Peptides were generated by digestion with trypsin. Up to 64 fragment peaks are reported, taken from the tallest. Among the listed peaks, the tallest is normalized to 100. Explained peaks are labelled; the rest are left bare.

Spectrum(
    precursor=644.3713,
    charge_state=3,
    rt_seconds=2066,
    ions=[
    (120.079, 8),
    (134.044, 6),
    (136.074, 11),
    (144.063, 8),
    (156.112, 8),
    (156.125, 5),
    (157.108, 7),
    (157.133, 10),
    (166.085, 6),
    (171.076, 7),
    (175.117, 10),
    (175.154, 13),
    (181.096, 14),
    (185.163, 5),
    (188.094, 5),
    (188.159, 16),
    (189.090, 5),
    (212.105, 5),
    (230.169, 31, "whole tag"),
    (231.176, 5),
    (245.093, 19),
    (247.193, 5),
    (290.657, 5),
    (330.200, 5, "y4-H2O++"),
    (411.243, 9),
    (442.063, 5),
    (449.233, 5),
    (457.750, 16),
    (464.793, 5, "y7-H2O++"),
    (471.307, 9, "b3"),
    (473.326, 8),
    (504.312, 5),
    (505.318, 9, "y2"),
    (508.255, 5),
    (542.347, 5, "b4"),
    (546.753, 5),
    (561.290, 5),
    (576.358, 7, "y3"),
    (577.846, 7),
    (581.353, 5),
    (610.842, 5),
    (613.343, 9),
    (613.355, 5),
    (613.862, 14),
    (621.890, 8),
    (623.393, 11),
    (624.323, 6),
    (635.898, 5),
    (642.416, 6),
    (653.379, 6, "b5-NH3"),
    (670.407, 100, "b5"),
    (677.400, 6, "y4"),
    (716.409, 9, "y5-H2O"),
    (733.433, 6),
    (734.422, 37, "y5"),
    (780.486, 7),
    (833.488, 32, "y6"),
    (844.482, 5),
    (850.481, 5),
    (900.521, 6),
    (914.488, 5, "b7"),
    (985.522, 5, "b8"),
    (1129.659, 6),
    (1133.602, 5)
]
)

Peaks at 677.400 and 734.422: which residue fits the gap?
The residue matching the gap of 57.022 is glycine (G), residue mass 57.021.

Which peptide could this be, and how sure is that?
[TMT6plex]-GLAAQPM[Oxidation]ALVGTAEK[TMT6plex], 0.99

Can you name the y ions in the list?
y2, y3, y4, y5 and y6.

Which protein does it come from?
M20_dimer domain-containing protein (HaLaN_00109, A0A699Y8E0, Haematococcus lacustris), residues 234 to 248.